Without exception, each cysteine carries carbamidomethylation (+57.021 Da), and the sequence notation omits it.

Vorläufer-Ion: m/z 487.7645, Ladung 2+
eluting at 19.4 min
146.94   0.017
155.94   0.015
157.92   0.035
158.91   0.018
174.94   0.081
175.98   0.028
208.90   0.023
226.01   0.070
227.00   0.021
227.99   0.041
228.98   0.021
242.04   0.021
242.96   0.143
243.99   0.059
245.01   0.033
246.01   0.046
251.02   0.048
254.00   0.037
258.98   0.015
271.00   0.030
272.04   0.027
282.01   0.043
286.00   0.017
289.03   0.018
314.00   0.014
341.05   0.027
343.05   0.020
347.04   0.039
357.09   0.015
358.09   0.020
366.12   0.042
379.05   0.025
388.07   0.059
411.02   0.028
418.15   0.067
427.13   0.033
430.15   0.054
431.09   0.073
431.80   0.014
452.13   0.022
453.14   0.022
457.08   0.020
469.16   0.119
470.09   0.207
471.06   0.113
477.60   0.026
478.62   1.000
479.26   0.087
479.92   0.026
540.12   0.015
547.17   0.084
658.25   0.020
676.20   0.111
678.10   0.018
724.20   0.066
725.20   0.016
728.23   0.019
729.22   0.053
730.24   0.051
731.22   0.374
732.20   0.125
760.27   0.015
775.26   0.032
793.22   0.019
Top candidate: QAVEEATVK (0.99)
PTMs: none; Molecular formula: C41H71N11O16; Monoisotopic mass: 973.5080 Da; Error: +6.6 ppm; Explained intensity: 39%; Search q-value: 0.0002; Organism: Escherichia coli; Measured neutral mass: 973.514 Da
Fragment assignments: 246.01: y2 | 271.00: a3 | 282.01: b3-NH3 | 347.04: y3 | 388.07: y7(2+) | 411.02: b4-NH3 | 418.15: y4 | 478.62: p-H2O(2+) | 547.17: y5 | 658.25: y6-H2O | 676.20: y6 | 729.22: b7 | 775.26: y7

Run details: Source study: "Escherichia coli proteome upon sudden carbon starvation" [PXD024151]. The sample was sourced from Escherichia coli. Experimental condition: material: cells. The protease used was trypsin. Acquisition details: instrument LTQ Orbitrap Elite, fragmentation CID. The fragment scans are low resolution (about ±0.5 m/z).